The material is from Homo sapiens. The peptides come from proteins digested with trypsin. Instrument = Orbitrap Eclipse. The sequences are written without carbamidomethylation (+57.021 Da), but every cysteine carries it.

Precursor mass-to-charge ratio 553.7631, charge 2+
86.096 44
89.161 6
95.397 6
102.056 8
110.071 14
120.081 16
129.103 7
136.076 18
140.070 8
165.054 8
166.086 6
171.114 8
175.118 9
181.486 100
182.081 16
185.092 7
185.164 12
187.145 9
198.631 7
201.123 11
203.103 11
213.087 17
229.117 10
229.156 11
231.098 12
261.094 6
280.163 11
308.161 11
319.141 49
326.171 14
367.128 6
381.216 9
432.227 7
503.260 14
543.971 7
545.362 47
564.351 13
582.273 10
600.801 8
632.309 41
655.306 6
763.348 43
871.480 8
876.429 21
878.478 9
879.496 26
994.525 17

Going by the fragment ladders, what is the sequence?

Converting the precursor at m/z 553.7631 (2+) to neutral mass gives 1105.512 Da.

Stepping through the y ions from the C-terminus, beginning from water plus a proton (19.018):
y1 182.081: +163.063 = Y
y2 319.141: +137.060 = H
y3 432.227: +113.086 = L/I
y4 503.260: +71.033 = A
y5 632.309: +129.049 = E
y6 763.348: +131.039 = M
y7 876.429: +113.081 = L/I
What is left from the last y ion to MH+: 230.09 = a mass that would fit E + T, or M + V

Reading, N- to C-terminus: <230.09>LMEALHY (unresolved stretches are given as masses). Leu and Ile weigh the same, so both are written L.

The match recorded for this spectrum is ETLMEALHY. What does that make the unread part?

ET accounts for the 230.09 gap (calc. 230.090).
The peptide's calculated mass is 1105.511 Da.

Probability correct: 99%
Marked peaks: 86.096 (imm L/I); 102.056 (a(1)); 110.071 (imm H); 136.076 (imm Y); 182.081 (y(1)); 203.103 (a(2)); 213.087 (b(2)-H2O); 231.098 (b(2)); 319.141 (y(2)); 326.171 (b(3)-H2O); 432.227 (y(3)); 503.260 (y(4)); 632.309 (y(5)); 763.348 (y(6)); 876.429 (y(7))